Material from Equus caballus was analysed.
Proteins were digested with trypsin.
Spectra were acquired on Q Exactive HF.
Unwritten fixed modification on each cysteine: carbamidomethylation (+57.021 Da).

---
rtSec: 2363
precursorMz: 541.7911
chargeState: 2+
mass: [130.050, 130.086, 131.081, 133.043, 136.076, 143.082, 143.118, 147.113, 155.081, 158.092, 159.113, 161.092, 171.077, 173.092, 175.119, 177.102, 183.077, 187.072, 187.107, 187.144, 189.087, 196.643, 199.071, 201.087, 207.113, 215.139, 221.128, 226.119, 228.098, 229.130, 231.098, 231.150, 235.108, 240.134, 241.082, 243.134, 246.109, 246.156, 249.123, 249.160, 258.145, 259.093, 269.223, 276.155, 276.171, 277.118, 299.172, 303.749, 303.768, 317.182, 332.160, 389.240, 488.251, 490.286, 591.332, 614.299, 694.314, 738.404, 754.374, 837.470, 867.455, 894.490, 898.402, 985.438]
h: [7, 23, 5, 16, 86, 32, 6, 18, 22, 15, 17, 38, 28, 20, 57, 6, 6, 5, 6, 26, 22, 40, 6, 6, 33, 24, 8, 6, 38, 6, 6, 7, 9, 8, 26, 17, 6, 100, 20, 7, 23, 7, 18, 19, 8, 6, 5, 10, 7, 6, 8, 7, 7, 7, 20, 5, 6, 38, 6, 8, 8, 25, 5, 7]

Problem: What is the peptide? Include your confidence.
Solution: STGVFTTLEK - near certain

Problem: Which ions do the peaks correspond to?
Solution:
  228.098 b3-H2O
  161.092 a2
  738.404 y6
  171.077 b2-H2O
  894.490 y8
  130.086 y1-NH3
  258.145 y2-H2O
  189.087 b2
  591.332 y5
  276.155 y2
  147.113 y1
  837.470 y7
  389.240 y3
  490.286 y4
  246.109 b3